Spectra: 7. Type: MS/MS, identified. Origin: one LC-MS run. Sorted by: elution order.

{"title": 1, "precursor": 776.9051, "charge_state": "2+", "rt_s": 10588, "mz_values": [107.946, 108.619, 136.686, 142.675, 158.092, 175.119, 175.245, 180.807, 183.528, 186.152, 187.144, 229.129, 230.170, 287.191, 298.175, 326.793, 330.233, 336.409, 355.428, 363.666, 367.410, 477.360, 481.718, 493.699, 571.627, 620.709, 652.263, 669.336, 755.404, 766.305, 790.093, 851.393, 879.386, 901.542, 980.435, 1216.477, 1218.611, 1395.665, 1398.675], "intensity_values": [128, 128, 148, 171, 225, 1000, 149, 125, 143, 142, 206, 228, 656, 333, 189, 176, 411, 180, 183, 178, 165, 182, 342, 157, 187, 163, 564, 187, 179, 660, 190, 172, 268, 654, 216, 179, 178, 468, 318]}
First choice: (tmt)-GC(mmts)TDNITLTIAR
Chance of being right: 99%
Competing matches: none in contention
Matched intensity: 47%
Cleavages seen: 6 of 11
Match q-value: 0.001
Assignments: 158.092 [y1-NH3], 175.119 [y1], 229.129 [y2-NH3], 230.170 [whole tag], 287.191 [b1], 652.263 [b4], 766.305 [b5], 851.393 [a6], 879.386 [b6], 901.542 [y8], 980.435 [b7]

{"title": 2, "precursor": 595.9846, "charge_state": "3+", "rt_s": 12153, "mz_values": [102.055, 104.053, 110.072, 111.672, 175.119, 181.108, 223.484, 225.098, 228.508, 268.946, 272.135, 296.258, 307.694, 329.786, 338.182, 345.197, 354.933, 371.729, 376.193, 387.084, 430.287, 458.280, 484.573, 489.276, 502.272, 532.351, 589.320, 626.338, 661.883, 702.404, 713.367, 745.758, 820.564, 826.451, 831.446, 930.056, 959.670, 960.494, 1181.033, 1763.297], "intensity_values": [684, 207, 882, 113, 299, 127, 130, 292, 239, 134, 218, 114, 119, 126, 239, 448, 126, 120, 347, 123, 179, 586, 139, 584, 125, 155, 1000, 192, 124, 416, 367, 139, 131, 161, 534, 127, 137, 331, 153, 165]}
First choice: (tmt)-DIMLEELSHLSNR
Chance of being right: 99%
Competing matches: none in contention
Matched intensity: 74%
Cleavages seen: 11 of 12
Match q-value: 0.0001
Assignments: 102.055 [Imm-E], 104.053 [Imm-M], 110.072 [Imm-H], 175.119 [y1], 225.098 [int. SH], 272.135 [y2-NH3], 338.182 [int. LSH], 345.197 [b1], 376.193 [y3], 430.287 [a2], 458.280 [b2], 489.276 [y4], 589.320 [b3], 626.338 [y5], 702.404 [b4], 713.367 [y6], 826.451 [y7], 831.446 [b5], 960.494 [b6]

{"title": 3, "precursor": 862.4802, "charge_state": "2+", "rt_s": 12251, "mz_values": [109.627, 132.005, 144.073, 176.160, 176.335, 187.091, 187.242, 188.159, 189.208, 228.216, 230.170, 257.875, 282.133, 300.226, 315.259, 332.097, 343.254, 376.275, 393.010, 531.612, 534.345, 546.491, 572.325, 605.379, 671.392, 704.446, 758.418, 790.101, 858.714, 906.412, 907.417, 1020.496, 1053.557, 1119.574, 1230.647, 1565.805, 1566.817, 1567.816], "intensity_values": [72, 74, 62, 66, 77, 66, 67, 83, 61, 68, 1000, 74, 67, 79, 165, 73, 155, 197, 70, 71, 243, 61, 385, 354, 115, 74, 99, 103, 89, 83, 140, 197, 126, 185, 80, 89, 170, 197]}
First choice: (tmt)-LGGDVSC(mmts)LVAGTK(tmt)
Chance of being right: 99%
Competing matches: none in contention
Matched intensity: 63%
Cleavages seen: 9 of 12
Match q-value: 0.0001
Assignments: 230.170 [whole tag], 315.259 [a1], 343.254 [b1], 376.275 [y1], 534.345 [y3], 572.325 [b4], 605.379 [y4], 671.392 [b5], 704.446 [y5], 758.418 [b6], 907.417 [b7], 1020.496 [b8], 1053.557 [y8], 1119.574 [b9]

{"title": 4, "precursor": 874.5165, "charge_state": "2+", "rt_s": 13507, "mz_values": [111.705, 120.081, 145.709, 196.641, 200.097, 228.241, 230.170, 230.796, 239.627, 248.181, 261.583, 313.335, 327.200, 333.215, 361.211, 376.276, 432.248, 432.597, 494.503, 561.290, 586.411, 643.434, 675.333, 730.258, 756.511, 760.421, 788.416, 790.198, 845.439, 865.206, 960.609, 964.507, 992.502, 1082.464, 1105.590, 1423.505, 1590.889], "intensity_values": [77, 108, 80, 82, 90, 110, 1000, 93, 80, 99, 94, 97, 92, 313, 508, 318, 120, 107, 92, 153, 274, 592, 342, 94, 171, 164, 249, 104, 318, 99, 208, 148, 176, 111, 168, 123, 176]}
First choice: (tmt)-MAENLGFLGPLK(tmt)
Chance of being right: 99%
Competing matches: none in contention
Matched intensity: 74%
Cleavages seen: 10 of 11
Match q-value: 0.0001
Assignments: 120.081 [Imm-F], 230.170 [whole tag], 333.215 [a1], 361.211 [b1], 376.276 [y1], 432.248 [b2], 561.290 [b3], 586.411 [y3], 643.434 [y4], 675.333 [b4], 756.511 [y5], 760.421 [a5], 788.416 [b5], 845.439 [b6], 960.609 [y7], 964.507 [a7], 992.502 [b7], 1105.590 [b8]

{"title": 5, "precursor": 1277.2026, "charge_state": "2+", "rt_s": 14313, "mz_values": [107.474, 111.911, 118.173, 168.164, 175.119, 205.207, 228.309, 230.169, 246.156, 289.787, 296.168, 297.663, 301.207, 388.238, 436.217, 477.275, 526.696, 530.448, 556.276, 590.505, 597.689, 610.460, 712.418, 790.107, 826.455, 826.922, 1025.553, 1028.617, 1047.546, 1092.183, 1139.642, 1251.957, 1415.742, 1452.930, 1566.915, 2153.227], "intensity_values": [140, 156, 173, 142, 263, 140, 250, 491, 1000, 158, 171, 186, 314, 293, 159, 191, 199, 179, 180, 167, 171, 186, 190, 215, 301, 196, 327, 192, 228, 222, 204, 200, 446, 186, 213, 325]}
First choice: (tmt)-ASGPGLNAAGIPASLPVEFTIDAR
Chance of being right: 90%
Competing matches: none in contention
Matched intensity: 44%
Cleavages seen: 9 of 23
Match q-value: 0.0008
Assignments: 175.119 [y1], 230.169 [whole tag], 246.156 [y2], 301.207 [b1], 388.238 [b2], 712.418 [b6], 826.455 [b7], 1025.553 [b10], 1047.546 [y9], 1415.742 [y13]

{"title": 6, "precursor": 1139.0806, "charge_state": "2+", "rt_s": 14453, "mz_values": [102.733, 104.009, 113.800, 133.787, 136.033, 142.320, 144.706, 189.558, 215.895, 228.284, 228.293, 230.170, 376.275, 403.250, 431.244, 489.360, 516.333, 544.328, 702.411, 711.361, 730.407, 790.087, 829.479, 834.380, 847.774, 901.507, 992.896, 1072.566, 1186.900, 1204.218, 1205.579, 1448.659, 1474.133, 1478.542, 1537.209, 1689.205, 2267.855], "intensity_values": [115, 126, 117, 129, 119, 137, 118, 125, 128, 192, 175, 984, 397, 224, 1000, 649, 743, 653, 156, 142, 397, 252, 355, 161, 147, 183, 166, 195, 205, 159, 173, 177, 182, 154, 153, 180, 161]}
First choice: (tmt)-SNIWVAGDAAC(mmts)FYDIK(tmt)
Chance of being right: 90%
Competing matches: none in contention
Matched intensity: 62%
Cleavages seen: 7 of 15
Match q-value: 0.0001
Assignments: 230.170 [whole tag], 376.275 [y1], 403.250 [a2], 431.244 [b2], 489.360 [y2], 516.333 [a3], 544.328 [b3], 702.411 [a4], 730.407 [b4], 829.479 [b5], 1072.566 [b8], 1205.579 [y8], 1448.659 [y11]

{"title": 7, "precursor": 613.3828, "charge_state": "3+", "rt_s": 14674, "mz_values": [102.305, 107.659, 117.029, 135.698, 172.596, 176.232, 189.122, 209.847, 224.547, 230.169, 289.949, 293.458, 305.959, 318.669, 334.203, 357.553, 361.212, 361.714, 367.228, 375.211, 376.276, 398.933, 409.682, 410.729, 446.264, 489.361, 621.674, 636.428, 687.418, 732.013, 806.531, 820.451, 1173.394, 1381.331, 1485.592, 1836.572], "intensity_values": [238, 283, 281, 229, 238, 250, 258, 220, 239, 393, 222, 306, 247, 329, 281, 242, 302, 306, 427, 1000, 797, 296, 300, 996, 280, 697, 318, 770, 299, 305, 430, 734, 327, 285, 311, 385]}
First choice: (tmt)-HPDGLAVLGIFLK(tmt)
Chance of being right: 99%
Competing matches: none in contention
Matched intensity: 48%
Cleavages seen: 8 of 12
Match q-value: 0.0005
Assignments: 230.169 [whole tag], 318.669 [b4²⁺], 367.228 [b1], 375.211 [b5²⁺], 376.276 [y1], 410.729 [b6²⁺], 489.361 [y2], 636.428 [y3], 806.531 [y5], 820.451 [b6]

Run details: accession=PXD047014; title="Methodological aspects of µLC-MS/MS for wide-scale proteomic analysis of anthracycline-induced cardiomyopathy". Species: Oryctolagus cuniculus. Protease for the digest: trypsin. Run on Q Exactive, fragmented with HCD.